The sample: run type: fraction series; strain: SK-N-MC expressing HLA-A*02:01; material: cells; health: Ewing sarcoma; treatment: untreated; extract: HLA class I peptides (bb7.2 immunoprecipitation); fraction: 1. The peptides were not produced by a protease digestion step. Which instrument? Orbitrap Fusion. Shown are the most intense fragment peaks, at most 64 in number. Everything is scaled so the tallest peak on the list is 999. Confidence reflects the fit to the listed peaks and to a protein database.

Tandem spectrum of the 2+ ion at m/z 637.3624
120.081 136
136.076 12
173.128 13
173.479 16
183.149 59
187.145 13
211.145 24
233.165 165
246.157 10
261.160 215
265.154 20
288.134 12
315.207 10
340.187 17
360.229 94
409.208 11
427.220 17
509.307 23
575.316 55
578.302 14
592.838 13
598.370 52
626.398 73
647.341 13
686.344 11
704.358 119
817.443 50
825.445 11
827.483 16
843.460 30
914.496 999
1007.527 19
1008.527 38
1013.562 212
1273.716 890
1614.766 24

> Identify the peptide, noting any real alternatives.
FLVPIESIERA
How sure: 99%
Could also be: none in contention

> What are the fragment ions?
[(246.157, "y2+"), (575.316, "y5+"), (704.358, "y6+"), (817.443, "y7+"), (914.496, "y8+"), (1013.562, "y9+"), (261.160, "b2+"), (360.229, "b3+"), (592.838, "b10++"), (686.344, "y6-H2O+"), (233.165, "a2+"), (1273.716, "prec+"), (183.149, "internal PI-CO"), (211.145, "internal PI"), (340.187, "internal PIE"), (427.220, "internal PIES"), (120.081, "Imm-F")]